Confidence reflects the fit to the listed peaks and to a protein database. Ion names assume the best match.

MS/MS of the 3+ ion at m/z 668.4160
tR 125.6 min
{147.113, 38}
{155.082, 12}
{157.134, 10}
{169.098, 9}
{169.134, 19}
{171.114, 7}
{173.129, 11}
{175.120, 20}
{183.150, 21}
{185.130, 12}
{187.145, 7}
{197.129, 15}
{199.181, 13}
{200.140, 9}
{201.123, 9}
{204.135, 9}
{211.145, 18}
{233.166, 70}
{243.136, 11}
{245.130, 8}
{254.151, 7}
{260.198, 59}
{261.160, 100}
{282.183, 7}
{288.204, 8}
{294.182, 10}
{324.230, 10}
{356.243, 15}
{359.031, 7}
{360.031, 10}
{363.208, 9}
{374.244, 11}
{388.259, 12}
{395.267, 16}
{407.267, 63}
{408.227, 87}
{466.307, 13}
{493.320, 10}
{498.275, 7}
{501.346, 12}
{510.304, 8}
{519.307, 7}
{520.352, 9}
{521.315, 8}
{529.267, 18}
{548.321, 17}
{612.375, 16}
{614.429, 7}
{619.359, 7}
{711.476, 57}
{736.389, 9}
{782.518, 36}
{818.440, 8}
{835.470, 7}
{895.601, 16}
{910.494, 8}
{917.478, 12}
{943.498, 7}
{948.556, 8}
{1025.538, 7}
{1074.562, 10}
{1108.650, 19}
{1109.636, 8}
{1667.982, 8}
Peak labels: [(147.11, "y1"), (200.14, "b2"), (254.15, "PVG internal"), (282.18, "IAP internal"), (324.23, "PII internal"), (356.24, "y7++"), (388.26, "y4"), (395.27, "IAPI internal"), (466.31, "PIIAA internal"), (501.35, "y5"), (510.30, "b11-H2O++"), (519.31, "b11++"), (612.38, "b6"), (614.43, "y6"), (711.48, "y7"), (782.52, "y8"), (895.60, "y9"), (948.56, "b10-H2O"), (1108.65, "b12")]
Suggested sequence: AKELGLPVGTAAIAPIIAAVK
Chance of being right: 0.99
Mods: none; Elemental formula: C93H163N23O25; Calculated mass: 2002.2190 Da; Explained intensity: 28%; Bonds covered: 10 of 20; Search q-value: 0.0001; Protein: Zinc phosphodiesterase ELAC protein 2 (Elac2, Q80Y81); Order taken from the database: A1-K2, E3-L6, P7-A11, A18-V20

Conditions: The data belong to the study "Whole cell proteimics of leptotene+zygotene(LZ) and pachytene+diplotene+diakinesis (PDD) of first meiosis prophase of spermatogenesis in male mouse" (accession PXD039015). Taxonomy: Mus musculus. Digest: trypsin. The instrument in this experiment was Q Exactive Plus; ions were fragmented by HCD.